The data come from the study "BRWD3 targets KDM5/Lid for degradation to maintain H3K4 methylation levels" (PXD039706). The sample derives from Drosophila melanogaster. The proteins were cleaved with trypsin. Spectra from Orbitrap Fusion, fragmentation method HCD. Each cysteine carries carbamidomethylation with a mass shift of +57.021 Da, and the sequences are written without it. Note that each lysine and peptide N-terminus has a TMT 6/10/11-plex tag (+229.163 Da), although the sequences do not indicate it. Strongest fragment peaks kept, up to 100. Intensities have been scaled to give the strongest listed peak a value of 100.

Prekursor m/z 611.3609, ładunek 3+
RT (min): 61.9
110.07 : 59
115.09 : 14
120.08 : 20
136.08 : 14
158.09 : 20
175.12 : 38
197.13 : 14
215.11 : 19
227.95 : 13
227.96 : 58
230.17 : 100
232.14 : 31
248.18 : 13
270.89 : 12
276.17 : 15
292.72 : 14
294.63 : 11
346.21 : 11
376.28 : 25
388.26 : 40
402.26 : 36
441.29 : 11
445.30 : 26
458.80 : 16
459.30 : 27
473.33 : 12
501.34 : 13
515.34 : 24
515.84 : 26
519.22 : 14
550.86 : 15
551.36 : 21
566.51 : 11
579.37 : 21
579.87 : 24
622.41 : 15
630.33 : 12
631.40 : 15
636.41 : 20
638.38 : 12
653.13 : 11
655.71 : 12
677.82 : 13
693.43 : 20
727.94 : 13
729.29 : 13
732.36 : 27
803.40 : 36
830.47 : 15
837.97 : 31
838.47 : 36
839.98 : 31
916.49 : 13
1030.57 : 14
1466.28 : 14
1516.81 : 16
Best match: KSELLAGLNSEGR 99%
Modified residues: only the fixed ones
Formula: C73[13C]8H140N20[15N]2O25
Theoretical neutral mass: 1831.0569 Da
Mass error: +2.2 ppm
Cleavages seen: 7 of 12
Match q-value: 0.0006
Protein: Gasp, isoform A (Gasp, Q9VNL0)
Location: 232-244
Neutral mass: 1831.061 Da
Ion assignments: 158.09 y1-NH3, 175.12 y1, 215.11 y2-NH3, 230.17 cleaved tag, 232.14 y2, 402.26 b3^2, 458.80 b4^2, 515.34 b5^2, 515.84 b5^2 isotope, 550.86 b6^2, 551.36 b6^2 isotope, 579.37 b7^2, 579.87 b7^2 isotope, 727.94 b10-NH3^2, 732.36 y7, 803.40 y8, 916.49 y9